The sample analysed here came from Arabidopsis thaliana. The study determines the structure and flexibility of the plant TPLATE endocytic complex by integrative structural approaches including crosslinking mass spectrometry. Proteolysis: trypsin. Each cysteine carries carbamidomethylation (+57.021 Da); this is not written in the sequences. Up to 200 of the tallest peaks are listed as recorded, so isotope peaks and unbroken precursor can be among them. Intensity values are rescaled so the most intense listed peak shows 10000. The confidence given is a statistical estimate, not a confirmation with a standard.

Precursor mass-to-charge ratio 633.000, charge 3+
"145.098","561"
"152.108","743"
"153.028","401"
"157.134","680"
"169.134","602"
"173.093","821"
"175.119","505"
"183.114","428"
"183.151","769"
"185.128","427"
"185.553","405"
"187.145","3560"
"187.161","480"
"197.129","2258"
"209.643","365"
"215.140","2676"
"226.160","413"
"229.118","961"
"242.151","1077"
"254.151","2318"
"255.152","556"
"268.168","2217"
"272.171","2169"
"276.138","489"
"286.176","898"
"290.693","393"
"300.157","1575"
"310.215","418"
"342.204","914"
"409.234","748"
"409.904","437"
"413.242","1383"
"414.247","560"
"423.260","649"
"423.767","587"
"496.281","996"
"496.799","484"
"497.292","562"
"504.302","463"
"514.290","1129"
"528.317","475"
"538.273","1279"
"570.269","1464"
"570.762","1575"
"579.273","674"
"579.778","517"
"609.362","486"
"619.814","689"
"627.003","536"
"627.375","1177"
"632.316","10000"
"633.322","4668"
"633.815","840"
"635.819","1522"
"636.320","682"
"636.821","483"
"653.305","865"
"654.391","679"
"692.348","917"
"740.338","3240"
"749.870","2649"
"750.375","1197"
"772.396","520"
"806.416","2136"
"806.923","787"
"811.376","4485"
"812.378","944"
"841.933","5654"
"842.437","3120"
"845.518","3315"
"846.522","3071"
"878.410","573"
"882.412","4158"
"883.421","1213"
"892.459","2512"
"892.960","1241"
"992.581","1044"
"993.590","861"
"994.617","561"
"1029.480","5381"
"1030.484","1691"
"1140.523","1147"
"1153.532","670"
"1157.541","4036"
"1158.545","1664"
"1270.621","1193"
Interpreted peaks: 175.119 y(1) +R; 272.171 y(2) +P; 409.234 y(3) +H; 538.273 y(4) +E; 653.305 y(5) +D; 740.338 y(6) +S; 811.376 y(7) +A; 882.412 y(8) +A; 1029.480 y(9) +F; 1157.541 y(10) +Q; 579.273 y(10)²⁺; 1270.621 y(11) +I; 635.819 y(11)²⁺; 749.870 y(13)²⁺ +DL; 806.416 y(14)²⁺ +L; 841.933 y(15)²⁺ +A; 892.459 y(16)²⁺ +T; 215.140 b(2) +LT; 286.176 b(3) +A; 514.290 b(5) +LD; 627.375 b(6) +L; 1140.523 y(10)-NH3; 570.269 y(10)-H2O²⁺; 570.762 y(10)-NH3²⁺; 197.129 b(2)-H2O; 268.168 b(3)-H2O; 496.281 b(5)-H2O; 609.362 b(6)-H2O; 187.145 a(2); 627.003 prec-H2O³⁺; 145.098 internal TA-CO; 157.134 internal AL-CO; 173.093 internal TA; 185.128 internal AL; 229.118 internal LD; 242.151 internal IQ; 276.138 internal QF; 300.157 internal ALD; 342.204 internal LDL; 413.242 internal ALDL; 414.247 internal ALDL iso1; 579.778 y(10)²⁺ iso1; 636.320 y(11)²⁺ iso1; 636.821 y(11)²⁺ iso2; 750.375 y(13)²⁺ iso1; 806.923 y(14)²⁺ iso1; 812.378 y(7) iso1; 842.437 y(15)²⁺ iso1; 883.421 y(8) iso1; 892.960 y(16)²⁺ iso1; 1030.484 y(9) iso1; 1158.545 y(10) iso1
Ranking:
* LTALDLIQFAASDEHPR, probability 99%
Chemical formula: C84H133N23O27
Calculated monoisotopic mass: 1895.9741 Da
Explained intensity: 68%
Cleavages seen: 16 of 16
Order taken from the database: none